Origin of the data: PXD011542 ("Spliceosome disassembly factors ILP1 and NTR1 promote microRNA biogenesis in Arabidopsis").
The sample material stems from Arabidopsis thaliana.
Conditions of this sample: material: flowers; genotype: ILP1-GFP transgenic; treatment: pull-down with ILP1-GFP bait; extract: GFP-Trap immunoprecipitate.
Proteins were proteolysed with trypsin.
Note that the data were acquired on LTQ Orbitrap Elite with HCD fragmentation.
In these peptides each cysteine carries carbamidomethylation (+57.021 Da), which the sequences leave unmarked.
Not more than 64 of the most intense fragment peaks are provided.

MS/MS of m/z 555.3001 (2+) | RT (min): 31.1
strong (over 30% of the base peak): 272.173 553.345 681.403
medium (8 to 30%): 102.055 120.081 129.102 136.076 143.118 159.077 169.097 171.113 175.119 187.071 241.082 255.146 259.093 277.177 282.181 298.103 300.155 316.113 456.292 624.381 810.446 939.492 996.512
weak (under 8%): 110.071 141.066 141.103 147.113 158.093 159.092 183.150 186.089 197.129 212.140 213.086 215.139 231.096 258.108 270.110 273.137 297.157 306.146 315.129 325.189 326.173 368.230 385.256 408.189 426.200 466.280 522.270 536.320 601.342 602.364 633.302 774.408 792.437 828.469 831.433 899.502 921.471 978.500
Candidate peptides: {"LGEEGAPAIPR": 0.99}
Formula: C48H80N14O16
Theoretical neutral mass: 1108.5877 Da
Bonds covered: 10 of 10
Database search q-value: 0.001
Residues whose order the peaks leave open: none
Interpreted peaks:
553.345  y5
681.403  y7
272.173  y2
255.146  y2-NH3
996.512  y10
171.113  b2
810.446  y8
187.071  internal GE
102.055  immonium E
175.119  y1
169.097  internal AP
277.177  y5²⁺
316.113  internal GEE
143.118  a2
159.077  internal GE-CO
624.381  y6
298.103  internal GEE-H2O
300.155  b3
241.082  internal EE-H2O
282.181  internal PAI
456.292  y4
259.093  internal EE
939.492  y9
385.256  y3
297.157  internal GAPA
258.108  internal EGA
231.096  internal EE-CO
141.103  internal AP-CO
792.437  y8-H2O
368.230  y3-NH3
158.093  y1-NH3
921.471  y9-H2O
536.320  y5-NH3
978.500  y10-H2O